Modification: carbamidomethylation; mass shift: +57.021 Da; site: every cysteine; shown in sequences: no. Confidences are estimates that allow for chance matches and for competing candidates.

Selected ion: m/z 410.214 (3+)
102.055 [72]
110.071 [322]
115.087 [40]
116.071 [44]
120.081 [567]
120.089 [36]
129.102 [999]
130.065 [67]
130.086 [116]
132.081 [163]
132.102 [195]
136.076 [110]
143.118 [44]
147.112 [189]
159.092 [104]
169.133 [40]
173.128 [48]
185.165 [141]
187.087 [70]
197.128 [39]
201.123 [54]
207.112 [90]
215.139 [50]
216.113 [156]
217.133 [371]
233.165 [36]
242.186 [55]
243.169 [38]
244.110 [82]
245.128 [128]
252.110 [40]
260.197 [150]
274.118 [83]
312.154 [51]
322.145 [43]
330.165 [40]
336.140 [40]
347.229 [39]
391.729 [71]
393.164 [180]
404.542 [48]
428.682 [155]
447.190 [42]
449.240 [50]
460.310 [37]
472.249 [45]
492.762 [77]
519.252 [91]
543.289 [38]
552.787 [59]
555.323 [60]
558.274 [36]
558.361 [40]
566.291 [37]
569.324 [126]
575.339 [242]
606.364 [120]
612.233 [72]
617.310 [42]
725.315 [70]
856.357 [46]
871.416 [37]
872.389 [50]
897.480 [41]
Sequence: IMSETYMLIK [99%]
Mods: none | Chemical formula: C55H93N11O16S2 | Intensity explained: 37% | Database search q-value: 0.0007 | Protein match: Calcineurin-binding protein cabin-1 (CABIN1, Q9Y6J0) | Taxon: Homo sapiens
Annotation: immonium E (102.055); y(1)-H2O (129.102); y(1)-NH3 (130.086); immonium Y (136.076); y(1) (147.112); a(2) (217.133); y(2)-H2O (242.186); y(2)-NH3 (243.169); b(2) (245.128); y(2) (260.197); p-NH3^3 (404.542); y(7)^2 (449.240); y(9)^2 (558.274); b(6) (725.315); b(7) (856.357); y(7) (897.480)

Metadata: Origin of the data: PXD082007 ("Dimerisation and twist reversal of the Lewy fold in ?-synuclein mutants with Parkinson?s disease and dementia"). The origin of the sample is Homo sapiens. Sample conditions: material: brain; extract: sarkosyl-insoluble fraction; method: label-free LC-MS/MS, Q Exactive Plus. Digestion: trypsin. The data were collected using HCD fragmentation.